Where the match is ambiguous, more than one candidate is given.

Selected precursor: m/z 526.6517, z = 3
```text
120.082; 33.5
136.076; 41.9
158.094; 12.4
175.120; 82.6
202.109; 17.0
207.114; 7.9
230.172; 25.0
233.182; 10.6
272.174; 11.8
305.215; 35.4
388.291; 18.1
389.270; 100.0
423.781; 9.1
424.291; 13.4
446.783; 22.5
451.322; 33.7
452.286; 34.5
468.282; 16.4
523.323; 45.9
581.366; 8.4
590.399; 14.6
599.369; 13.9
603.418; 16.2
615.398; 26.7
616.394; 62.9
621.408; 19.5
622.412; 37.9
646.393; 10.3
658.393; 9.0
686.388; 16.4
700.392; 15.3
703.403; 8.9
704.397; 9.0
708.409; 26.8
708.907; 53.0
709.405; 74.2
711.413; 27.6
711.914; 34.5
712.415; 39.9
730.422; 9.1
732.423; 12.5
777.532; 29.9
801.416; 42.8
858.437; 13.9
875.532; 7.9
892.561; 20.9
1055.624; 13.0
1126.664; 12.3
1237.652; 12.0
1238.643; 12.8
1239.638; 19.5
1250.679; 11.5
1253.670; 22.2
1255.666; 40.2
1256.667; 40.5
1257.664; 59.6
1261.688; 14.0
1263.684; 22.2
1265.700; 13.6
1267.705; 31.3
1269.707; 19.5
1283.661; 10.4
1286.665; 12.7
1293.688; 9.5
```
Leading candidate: [TMTpro]-FAYDGLK[TMTpro]R (prob. 0.99)
Mods: a TMTpro tag on the N-terminus and a TMTpro tag on K7
Theoretical neutral mass: 1576.9223 Da
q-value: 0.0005
Protein: NADH-ubiquinone oxidoreductase 75 kDa subunit, mitochondrial (Ndufs1, Q91VD9)
Protein positions: 292-299
Observed mass: 1576.933 Da
Labelled peaks:
```text
120.082; 33.5 [F immonium]
136.076; 41.9 [Y immonium]
158.094; 12.4 [y1-NH3]
175.120; 82.6 [y1]
202.109; 17.0 [none]
207.114; 7.9 [none]
230.172; 25.0 [none]
233.182; 10.6 [none]
272.174; 11.8 [none]
305.215; 35.4 [whole tag]
388.291; 18.1 [none]
389.270; 100.0 [y4^2]
423.781; 9.1 [none]
424.291; 13.4 [a1]
446.783; 22.5 [y5^2]
451.322; 33.7 [none]
452.286; 34.5 [b1]
468.282; 16.4 [none]
523.323; 45.9 [b2]
581.366; 8.4 [none]
590.399; 14.6 [y2-NH3]
599.369; 13.9 [none]
603.418; 16.2 [int. GLK[TMTpro]]
615.398; 26.7 [none]
616.394; 62.9 [none]
621.408; 19.5 [none]
622.412; 37.9 [none]
646.393; 10.3 [none]
658.393; 9.0 [a3]
686.388; 16.4 [b3]
700.392; 15.3 [none]
703.403; 8.9 [none]
704.397; 9.0 [none]
708.409; 26.8 [none]
708.907; 53.0 [none]
709.405; 74.2 [none]
711.413; 27.6 [none]
711.914; 34.5 [none]
712.415; 39.9 [none]
730.422; 9.1 [none]
732.423; 12.5 [none]
777.532; 29.9 [y4]
801.416; 42.8 [b4]
858.437; 13.9 [b5]
875.532; 7.9 [y5-NH3]
892.561; 20.9 [y5]
1055.624; 13.0 [y6]
1126.664; 12.3 [y7]
1237.652; 12.0 [none]
1238.643; 12.8 [none]
1239.638; 19.5 [none]
1250.679; 11.5 [none]
1253.670; 22.2 [none]
1255.666; 40.2 [none]
1256.667; 40.5 [none]
1257.664; 59.6 [none]
1261.688; 14.0 [none]
1263.684; 22.2 [none]
1265.700; 13.6 [none]
1267.705; 31.3 [none]
1269.707; 19.5 [none]
1283.661; 10.4 [none]
1286.665; 12.7 [none]
1293.688; 9.5 [none]
```

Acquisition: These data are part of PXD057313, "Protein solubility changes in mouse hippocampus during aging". Sample from Mus musculus. Sample details: run type: fraction series; material: hippocampus; fraction: 15. Peptides were produced with trypsin as the protease. For these measurements the instrument was Orbitrap Exploris 480 and fragmentation was done by HCD.